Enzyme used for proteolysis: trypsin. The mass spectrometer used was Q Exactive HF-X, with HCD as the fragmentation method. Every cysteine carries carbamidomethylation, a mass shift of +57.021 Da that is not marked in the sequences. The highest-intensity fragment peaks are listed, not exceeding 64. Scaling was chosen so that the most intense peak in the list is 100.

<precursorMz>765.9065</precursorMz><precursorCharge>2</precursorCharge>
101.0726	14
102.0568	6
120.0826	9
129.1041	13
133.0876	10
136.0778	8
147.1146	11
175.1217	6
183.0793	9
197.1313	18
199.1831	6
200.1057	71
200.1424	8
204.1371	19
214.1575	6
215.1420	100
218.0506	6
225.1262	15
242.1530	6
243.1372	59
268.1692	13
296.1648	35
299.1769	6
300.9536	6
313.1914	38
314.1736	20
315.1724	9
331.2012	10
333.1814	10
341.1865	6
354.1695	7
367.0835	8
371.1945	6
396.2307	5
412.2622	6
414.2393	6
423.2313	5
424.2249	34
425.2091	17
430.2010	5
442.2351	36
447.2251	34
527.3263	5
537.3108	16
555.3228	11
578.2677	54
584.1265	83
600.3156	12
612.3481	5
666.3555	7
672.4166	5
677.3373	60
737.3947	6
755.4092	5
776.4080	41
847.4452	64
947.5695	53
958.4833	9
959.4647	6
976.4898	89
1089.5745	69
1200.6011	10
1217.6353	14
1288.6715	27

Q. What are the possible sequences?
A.
* EIAQLEAVVMNEGK 99%

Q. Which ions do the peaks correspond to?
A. 101.0726 = imm(Q); 102.0568 = a1; 129.1041 = y1-H2O; 147.1146 = y1; 200.1057 = int. AQ; 204.1371 = y2; 214.1575 = int. QL-CO; 215.1420 = a2; 225.1262 = b2-H2O; 242.1530 = int. QL; 243.1372 = b2; 296.1648 = b3-H2O; 313.1914 = int. IAQ; 314.1736 = b3; 315.1724 = y3-H2O; 333.1814 = y3; 371.1945 = int. QLE; 414.2393 = a4; 424.2249 = y8++; 425.2091 = b4-NH3; 430.2010 = y4-NH3; 442.2351 = b4; 447.2251 = y4; 527.3263 = a5; 537.3108 = b5-H2O; 555.3228 = b5; 578.2677 = y5; 600.3156 = y11-H2O++; 666.3555 = b6-H2O; 677.3373 = y6; 737.3947 = b7-H2O; 755.4092 = b7; 776.4080 = y7; 847.4452 = y8; 958.4833 = y9-H2O; 959.4647 = y9-NH3; 976.4898 = y9; 1089.5745 = y10; 1200.6011 = y11-NH3; 1217.6353 = y11; 1288.6715 = y12

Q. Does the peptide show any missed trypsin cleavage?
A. It has none.

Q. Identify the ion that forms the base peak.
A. Ion a2 is the peak at m/z 215.1420: the first 2 residues (EI), charge 1+, minus CO.

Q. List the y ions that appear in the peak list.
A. y1, y2, y3, y4, y5, y6, y7, y8, y9, y10, y11 and y12.